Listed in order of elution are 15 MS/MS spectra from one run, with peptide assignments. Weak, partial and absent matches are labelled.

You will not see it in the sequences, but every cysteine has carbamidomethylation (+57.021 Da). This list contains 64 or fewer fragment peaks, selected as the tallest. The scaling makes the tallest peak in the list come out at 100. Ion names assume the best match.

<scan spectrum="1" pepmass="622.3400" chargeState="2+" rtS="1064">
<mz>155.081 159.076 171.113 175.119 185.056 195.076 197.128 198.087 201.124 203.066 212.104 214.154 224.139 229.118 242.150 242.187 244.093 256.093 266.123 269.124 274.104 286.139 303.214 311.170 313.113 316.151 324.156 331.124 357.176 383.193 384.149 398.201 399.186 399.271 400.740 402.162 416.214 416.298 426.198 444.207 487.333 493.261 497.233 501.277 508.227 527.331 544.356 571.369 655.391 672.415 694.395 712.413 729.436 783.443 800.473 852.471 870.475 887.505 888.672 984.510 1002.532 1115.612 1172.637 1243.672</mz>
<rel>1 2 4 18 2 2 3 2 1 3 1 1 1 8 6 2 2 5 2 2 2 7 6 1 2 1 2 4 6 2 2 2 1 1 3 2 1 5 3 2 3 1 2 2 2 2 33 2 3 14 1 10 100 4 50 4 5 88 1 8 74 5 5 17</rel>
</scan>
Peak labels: 729.436 y7, 887.505 y9, 1002.532 y10, 800.473 y8, 544.356 y5, 175.119 y1, 1243.672 precursor, 672.415 y6, 712.413 y7-17, 229.118 internal LD, 286.139 internal GLD, 303.214 y2, 242.150 b3, 357.176 b4, 416.298 y3, 1115.612 y11, 1172.637 y12, 870.475 y9-17, 256.093 internal DSA-18, 783.443 y8-17, 171.113 internal GL, 331.124 internal DSAG, 203.066 internal DS, 487.333 y4, 426.198 b5-18, 655.391 y6-17, 400.740 y8^2+, 185.056 internal DS-18, 497.233 b6-18, 274.104 internal DSA, 527.331 y5-17, 159.076 internal SA, 444.207 b5, 242.187 internal LK, 316.151 internal LDS, 201.124 internal LD-28, 416.214 a5, 224.139 b3-18, 399.271 y3-17, 214.154 a3, 493.261 y10-17^2+
Best hit: AGLDSAGQGALKR
P(correct): 0.99
Other possibilities: n/a
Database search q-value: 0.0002

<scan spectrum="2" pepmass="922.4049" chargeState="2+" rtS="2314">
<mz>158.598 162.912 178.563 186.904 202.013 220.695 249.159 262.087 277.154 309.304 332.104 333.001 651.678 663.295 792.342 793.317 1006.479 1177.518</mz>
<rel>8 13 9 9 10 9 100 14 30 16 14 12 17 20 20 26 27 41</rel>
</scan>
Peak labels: 249.159 a2, 1177.518 y11, 277.154 b2, 1006.479 y9, 792.342 y7, 663.295 y6, 262.087 internal TC, 332.104 internal CGN
Best hit: YLETCGNTLEDDSAQK
P(correct): 0.90
Other possibilities: n/a
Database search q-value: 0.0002

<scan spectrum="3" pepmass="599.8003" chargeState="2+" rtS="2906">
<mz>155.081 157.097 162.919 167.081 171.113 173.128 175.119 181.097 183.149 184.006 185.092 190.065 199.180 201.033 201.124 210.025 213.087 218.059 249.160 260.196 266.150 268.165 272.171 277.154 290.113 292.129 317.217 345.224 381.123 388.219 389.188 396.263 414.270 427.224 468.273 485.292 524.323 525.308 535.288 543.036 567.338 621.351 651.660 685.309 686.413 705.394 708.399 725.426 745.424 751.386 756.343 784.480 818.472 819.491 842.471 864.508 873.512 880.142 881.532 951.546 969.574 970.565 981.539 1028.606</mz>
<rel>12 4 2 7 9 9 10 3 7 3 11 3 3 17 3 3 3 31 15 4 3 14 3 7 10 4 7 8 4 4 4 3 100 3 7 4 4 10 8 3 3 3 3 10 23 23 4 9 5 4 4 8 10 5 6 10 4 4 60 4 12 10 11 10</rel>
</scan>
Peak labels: 414.270 y4, 218.059 b2, 705.394 y6, 268.165 internal PGL, 981.539 y8, 818.472 y7, 525.308 y5-17, 317.217 y3, 381.123 b3, 260.196 y2, 190.065 a2
Best hit: GCYIYQPGLK
P(correct): 0.99
Other possibilities: n/a
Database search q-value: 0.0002

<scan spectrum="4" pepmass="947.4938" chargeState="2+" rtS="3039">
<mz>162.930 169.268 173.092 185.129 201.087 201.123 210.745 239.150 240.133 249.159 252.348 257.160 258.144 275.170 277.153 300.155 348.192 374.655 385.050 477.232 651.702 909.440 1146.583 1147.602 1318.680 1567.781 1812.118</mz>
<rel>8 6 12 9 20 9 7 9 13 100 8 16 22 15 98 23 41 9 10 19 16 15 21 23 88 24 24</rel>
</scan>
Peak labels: 249.159 a2, 277.153 b2, 1318.680 y12, 348.192 b3, 300.155 internal AEV, 258.144 y2-17, 201.087 internal AE, 477.232 b4, 257.160 y2-18, 275.170 y2, 173.092 internal AT, 185.129 internal LA
Best hit: YLAEVATGDEKTDIIQK
P(correct): 0.90
Other possibilities: n/a
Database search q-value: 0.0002

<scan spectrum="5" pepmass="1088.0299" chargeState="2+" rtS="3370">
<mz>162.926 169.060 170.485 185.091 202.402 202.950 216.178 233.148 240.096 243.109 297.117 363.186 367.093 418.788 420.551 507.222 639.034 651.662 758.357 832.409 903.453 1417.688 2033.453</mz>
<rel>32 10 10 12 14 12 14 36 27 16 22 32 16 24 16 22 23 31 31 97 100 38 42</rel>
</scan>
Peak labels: 903.453 y9, 832.409 y8, 1417.688 y15, 363.186 y3, 758.357 b7, 243.109 internal NQ, 185.091 b2-18
Best hit: TTEQANLASDAAVAGANQVSEK
P(correct): 0.60
Other possibilities: n/a

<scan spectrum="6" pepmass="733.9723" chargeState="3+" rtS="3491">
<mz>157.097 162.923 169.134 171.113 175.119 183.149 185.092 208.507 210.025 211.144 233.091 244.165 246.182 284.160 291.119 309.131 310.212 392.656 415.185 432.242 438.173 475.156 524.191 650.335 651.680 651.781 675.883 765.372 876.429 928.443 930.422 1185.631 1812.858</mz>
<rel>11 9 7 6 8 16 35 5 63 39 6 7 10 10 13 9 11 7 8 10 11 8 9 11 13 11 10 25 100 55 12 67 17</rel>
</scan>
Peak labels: 928.443 y8, 765.372 y7, 291.119 b3-18, 438.173 b4, 432.242 y4, 246.182 y2, 309.131 b3, 415.185 internal EGEV
Best hit: GNHETDNMNQMYGFEGEVK
P(correct): 0.90
Other possibilities: n/a
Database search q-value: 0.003

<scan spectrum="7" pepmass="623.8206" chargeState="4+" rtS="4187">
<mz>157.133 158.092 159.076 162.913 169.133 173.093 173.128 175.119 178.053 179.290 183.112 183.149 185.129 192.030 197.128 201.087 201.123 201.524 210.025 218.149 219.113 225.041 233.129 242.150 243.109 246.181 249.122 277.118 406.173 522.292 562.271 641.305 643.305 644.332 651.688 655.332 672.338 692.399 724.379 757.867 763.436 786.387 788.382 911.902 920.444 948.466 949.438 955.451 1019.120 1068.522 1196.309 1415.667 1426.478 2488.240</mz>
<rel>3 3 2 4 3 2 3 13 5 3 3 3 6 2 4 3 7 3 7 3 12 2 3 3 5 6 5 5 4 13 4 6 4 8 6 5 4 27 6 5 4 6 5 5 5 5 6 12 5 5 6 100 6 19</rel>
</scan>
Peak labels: 1415.667 b12, 692.399 y6, 522.292 y4, 644.332 b6, 185.129 b2, 246.181 y2, 786.387 b14^2+, 920.444 b18-18^2+, 655.332 y18^3+, 277.118 internal FE, 757.867 b13^2+, 249.122 internal FE-28, 763.436 y7, 242.150 internal AGL, 157.133 a2, 159.076 internal AS
Best hit: IASRTDELREEDVGTGAGLFEVK
P(correct): 0.90
Other possibilities: n/a
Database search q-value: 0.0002

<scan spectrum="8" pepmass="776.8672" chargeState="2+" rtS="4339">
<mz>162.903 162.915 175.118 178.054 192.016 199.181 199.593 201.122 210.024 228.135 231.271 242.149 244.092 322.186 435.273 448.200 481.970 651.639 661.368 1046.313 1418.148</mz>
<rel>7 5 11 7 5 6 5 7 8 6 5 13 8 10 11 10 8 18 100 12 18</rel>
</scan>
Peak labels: 661.368 y5, 242.149 b2, 175.118 y1, 435.273 y3, 322.186 y2, 244.092 internal QD
Best hit: LQDYQEDPELFR
P(correct): 0.90
Other possibilities: n/a
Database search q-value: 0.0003

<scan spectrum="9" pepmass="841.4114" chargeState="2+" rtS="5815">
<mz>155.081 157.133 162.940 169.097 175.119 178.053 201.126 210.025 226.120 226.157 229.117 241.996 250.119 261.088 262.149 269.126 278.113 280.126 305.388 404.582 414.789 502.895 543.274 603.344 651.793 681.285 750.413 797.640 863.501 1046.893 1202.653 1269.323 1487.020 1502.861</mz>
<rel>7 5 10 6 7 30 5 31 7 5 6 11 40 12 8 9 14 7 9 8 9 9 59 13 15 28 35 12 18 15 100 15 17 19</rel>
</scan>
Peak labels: 1202.653 y11, 250.119 a2, 750.413 y6, 863.501 y7, 278.113 b2, 603.344 y5, 261.088 b2-17, 269.126 internal PGN, 175.119 y1
Best hit: NYSDPGNALFLESVR
P(correct): 0.90
Other possibilities: n/a
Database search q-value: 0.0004

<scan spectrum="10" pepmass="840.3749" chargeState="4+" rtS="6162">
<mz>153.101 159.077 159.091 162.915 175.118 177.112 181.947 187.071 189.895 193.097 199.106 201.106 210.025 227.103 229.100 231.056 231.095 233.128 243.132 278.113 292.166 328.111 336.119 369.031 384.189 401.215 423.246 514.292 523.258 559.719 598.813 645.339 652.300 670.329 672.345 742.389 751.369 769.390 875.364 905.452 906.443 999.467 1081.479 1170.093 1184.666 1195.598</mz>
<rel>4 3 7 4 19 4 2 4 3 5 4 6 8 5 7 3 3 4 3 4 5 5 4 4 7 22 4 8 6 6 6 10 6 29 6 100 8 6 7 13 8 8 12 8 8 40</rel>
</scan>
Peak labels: 742.389 y6, 401.215 y3, 175.118 y1, 905.452 y7, 645.339 y5, 514.292 y4, 751.369 b6, 384.189 y3-17, 229.100 internal PM, 201.106 internal PM-28, 292.166 b2, 328.111 internal PDD, 227.103 internal PE, 199.106 internal PE-28, 336.119 internal YGD, 278.113 internal YN, 243.132 internal LE
Best hit: KYNMTLEDYKPYPDDGMGYGDYPMLPER
P(correct): 0.90
Other possibilities: n/a
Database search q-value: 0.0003

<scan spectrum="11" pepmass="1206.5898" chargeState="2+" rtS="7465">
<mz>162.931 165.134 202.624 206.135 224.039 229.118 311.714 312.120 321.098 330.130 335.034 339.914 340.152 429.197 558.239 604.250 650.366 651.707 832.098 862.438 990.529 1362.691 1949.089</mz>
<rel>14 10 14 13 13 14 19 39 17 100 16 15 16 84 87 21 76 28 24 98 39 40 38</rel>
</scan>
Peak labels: 330.130 b3, 862.438 y7, 558.239 b5, 429.197 b4, 650.366 y5, 312.120 b3-18, 990.529 y8, 229.118 internal EV
Best hit: [Acetyl]-ASEVEYESILCVKPDVNVYR
P(correct): 0.90
Other possibilities: n/a
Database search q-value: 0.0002

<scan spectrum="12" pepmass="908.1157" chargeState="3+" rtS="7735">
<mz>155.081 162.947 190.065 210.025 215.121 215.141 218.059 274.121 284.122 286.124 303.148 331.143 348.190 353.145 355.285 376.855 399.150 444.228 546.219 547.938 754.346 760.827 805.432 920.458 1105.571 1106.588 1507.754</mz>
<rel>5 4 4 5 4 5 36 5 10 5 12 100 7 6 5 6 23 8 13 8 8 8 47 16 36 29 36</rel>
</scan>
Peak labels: 331.143 b3, 805.432 y6, 1105.571 y9, 218.059 b2, 399.150 internal PGED, 920.458 y7, 546.219 internal PGEDF, 303.148 a3, 284.122 internal PGE, 444.228 b4, 274.121 internal IC, 155.081 internal PG, 190.065 a2
Best hit: CGILLPGEDFICLEGKDFNQQIR
P(correct): 0.90
Other possibilities: n/a
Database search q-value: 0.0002

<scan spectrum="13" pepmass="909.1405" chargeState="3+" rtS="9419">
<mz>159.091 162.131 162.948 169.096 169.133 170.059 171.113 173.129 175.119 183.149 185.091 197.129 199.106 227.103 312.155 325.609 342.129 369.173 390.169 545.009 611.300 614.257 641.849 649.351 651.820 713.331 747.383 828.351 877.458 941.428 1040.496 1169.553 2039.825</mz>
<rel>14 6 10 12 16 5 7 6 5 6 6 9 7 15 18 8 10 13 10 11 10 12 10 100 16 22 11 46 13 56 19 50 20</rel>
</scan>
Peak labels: 649.351 y5, 941.428 b8, 1169.553 b10, 828.351 b7, 713.331 b6, 1040.496 b9, 312.155 internal PVD, 169.133 internal PV-28, 227.103 internal EP, 369.173 internal PVDG, 877.458 y7, 614.257 b5, 342.129 internal DPE, 197.129 internal PV, 199.106 internal EP-28
Best hit: DFVDHVDLVEPVDGVVLIDPEYLK
P(correct): 0.90
Other possibilities: n/a
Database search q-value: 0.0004

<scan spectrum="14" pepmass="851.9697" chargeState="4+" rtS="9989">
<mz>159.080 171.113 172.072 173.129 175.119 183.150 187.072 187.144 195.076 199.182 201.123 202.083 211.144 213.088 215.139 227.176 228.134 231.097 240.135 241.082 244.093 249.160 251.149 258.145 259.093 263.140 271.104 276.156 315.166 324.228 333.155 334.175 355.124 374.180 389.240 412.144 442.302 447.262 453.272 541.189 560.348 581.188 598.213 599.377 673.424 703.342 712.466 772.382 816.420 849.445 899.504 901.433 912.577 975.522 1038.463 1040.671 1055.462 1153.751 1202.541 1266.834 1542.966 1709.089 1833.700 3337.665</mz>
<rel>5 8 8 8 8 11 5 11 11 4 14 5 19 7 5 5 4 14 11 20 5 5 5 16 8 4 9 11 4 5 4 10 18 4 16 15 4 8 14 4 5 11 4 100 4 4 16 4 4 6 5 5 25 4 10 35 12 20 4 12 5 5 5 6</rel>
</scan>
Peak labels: 599.377 y5, 1040.671 y9, 912.577 y8, 241.082 b2-18, 1153.751 y10, 211.144 internal IP, 355.124 b3-18, 712.466 y6, 258.145 y2-18, 389.240 y3, 412.144 b4-18, 201.123 internal SL, 453.272 internal PLLE, 231.097 a2, 1266.834 y11, 1055.462 b10-18, 276.156 y2, 183.150 internal IP-28, 334.175 internal AVY, 447.262 internal LAVY, 171.113 internal GL, 259.093 b2, 172.072 internal NG, 173.129 internal SL-28, 227.176 internal IL, 187.072 internal GE, 324.228 internal LIP, 244.093 internal EN, 1542.966 y13, 202.083 internal SN, 598.213 b6-18, 442.302 internal LIKS, 263.140 internal VY, 199.182 internal IL-28, 315.166 internal NSL, 541.189 b5-18, 1202.541 b11-18
Best hit: EENGEGLEKSFASNSLAVYILIKSLIPLLEK
P(correct): 0.90
Other possibilities: n/a
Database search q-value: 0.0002

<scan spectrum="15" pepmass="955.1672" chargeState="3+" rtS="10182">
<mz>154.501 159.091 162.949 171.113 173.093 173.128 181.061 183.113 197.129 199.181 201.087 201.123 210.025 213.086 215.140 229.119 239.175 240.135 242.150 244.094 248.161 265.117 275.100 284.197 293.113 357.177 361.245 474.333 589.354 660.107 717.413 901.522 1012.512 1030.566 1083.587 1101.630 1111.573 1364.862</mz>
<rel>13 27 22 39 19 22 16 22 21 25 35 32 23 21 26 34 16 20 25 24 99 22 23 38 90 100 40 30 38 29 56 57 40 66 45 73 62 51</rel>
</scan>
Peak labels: 357.177 internal LQD, 248.161 y2, 293.113 internal EY, 1101.630 y10, 1030.566 y9, 1111.573 b11-18, 901.522 y8, 717.413 y6, 361.245 y3, 171.113 b2, 589.354 y5, 284.197 b3, 201.087 internal AE, 229.119 internal EV, 201.123 internal EV-28, 474.333 y4, 215.140 internal IT, 242.150 internal LQ, 244.094 internal QD, 275.100 internal EY-18, 265.117 internal EY-28, 197.129 internal IT-18, 173.093 internal AE-28
Best hit: LGLITDSQAETLEYEVAEALQDLITK
P(correct): 0.90
Other possibilities: n/a
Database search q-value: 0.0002

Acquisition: The study asks how the proteome of the anoxia-tolerant crucian carp responds to anoxia and reoxygenation. Brain, heart and liver from fish kept in normoxia, five days of anoxia, or five days of anoxia plus one day of reoxygenation (six fish per group) were analysed by label-free proteomics. Sample details: organism: Carassius carassius. The protease used was trypsin. These spectra were measured on Q Exactive.